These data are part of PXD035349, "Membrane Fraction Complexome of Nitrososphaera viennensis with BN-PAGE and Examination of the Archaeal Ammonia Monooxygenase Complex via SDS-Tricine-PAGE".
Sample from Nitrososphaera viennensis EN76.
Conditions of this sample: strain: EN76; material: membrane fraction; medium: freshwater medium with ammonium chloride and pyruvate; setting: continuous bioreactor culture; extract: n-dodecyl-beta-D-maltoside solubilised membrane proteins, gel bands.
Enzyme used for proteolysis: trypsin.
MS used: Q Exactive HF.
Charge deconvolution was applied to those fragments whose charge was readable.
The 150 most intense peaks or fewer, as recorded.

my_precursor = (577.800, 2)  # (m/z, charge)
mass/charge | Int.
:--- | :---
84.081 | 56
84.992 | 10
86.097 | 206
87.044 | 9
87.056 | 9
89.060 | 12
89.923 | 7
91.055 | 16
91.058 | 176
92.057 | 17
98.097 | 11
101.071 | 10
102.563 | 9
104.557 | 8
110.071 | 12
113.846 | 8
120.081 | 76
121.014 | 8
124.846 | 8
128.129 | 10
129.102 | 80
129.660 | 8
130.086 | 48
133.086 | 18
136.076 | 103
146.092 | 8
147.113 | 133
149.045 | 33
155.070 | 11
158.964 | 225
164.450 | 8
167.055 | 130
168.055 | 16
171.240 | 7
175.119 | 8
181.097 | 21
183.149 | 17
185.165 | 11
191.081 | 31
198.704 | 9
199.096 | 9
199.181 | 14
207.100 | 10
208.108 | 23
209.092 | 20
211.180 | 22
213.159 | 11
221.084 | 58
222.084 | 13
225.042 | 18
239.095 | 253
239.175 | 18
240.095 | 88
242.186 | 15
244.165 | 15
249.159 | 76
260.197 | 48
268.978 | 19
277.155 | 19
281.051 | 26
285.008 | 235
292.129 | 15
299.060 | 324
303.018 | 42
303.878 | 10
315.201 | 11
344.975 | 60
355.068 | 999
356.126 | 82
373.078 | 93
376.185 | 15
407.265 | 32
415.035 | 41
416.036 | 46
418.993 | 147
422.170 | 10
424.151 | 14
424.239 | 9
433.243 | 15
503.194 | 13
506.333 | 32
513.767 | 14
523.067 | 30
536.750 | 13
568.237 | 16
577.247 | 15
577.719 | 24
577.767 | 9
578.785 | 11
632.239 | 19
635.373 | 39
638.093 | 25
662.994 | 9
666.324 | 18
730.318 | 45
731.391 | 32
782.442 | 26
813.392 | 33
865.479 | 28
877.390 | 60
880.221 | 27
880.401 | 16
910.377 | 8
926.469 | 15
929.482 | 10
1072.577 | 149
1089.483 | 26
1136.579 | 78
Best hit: QPM[+15.9949]FEVFIK
Match confidence: 0.99
Other possibilities: none close
Formula: C55H83N11O14S; Calculated mass: 1153.5842 Da; Bond coverage: 8 of 8; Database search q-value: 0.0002; Organism: Nitrososphaera viennensis
Interpreted peaks:
| m/z | ion |
|---|---|
| 84.08 | immonium K-NH3 |
| 86.10 | immonium L/I |
| 101.07 | a1+ |
| 120.08 | immonium F |
| 129.10 | y1-H2O+ |
| 130.09 | y1-NH3+ |
| 147.11 | y1+ |
| 208.11 | b2-H2O+ |
| 209.09 | b2-NH3+ |
| 242.19 | y2-H2O+ |
| 260.20 | y2+ |
| 356.13 | b3-NH3+ |
| 407.27 | y3+ |
| 503.19 | b4-NH3+ |
| 506.33 | y4+ |
| 513.77 | y8++ |
| 632.24 | b5-NH3+ |
| 635.37 | y5+ |
| 730.32 | b6-H2O+ |
| 782.44 | y6+ |
| 865.48 | y7-CH4SO+ |
| 877.39 | b7-H2O+ |
| 929.48 | y7+ |